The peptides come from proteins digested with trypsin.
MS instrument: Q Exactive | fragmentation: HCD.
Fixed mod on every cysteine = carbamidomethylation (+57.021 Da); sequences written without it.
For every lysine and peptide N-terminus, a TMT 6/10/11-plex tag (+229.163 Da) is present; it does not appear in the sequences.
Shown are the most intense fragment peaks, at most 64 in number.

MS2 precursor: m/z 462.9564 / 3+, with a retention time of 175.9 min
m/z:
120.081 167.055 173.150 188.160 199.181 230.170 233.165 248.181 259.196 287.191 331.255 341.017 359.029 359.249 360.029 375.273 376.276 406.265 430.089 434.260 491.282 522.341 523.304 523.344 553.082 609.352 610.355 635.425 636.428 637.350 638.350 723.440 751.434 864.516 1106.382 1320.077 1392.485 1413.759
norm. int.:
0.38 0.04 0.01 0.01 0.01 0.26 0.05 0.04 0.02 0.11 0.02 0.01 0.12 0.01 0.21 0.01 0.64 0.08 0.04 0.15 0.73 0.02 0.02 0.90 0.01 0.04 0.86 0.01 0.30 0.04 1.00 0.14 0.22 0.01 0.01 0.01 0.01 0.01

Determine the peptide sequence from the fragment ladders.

The 3+ precursor ion, m/z 462.9564, has neutral mass 1385.847 Da.

y ladder (C-terminus first), start = water + proton (19.018):
y1 376.276: +357.258 = K(+229.16)
y2 523.344: +147.068 = F
y3 636.428: +113.084 = L/I
What is left from the last y ion to MH+: 750.43 = a gap, not read here

b-ion ladder, read starting at the N-terminus, from a single proton (1.007):
b1 287.191: +286.184 = G with the terminal +229.16
b2 434.260: +147.069 = F
b3 491.282: +57.022 = G
b4 638.350: +147.068 = F
b5 751.434: +113.084 = L/I
b6 864.516: +113.082 = L/I
Gap between the last b ion and the whole peptide (MH+, less water): 504.33 = possibly F + K(+229.16) (order not shown)

Answer: the peptide is GFGFILFK, with calculated mass 1385.848 Da. The masses do not tell L from I, so that choice is not read from the ladders.

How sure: very strong
Fragment matches: 376.276 -> y1 | 523.344 -> y2 | 636.428 -> y3 | 287.191 -> b1 | 434.260 -> b2 | 491.282 -> b3 | 638.350 -> b4 | 751.434 -> b5 | 864.516 -> b6 | 359.249 -> y1-NH3 | 259.196 -> a1 | 406.265 -> a2 | 610.355 -> a4 | 723.440 -> a5 | 120.081 -> imm. F | 230.170 -> cleaved tag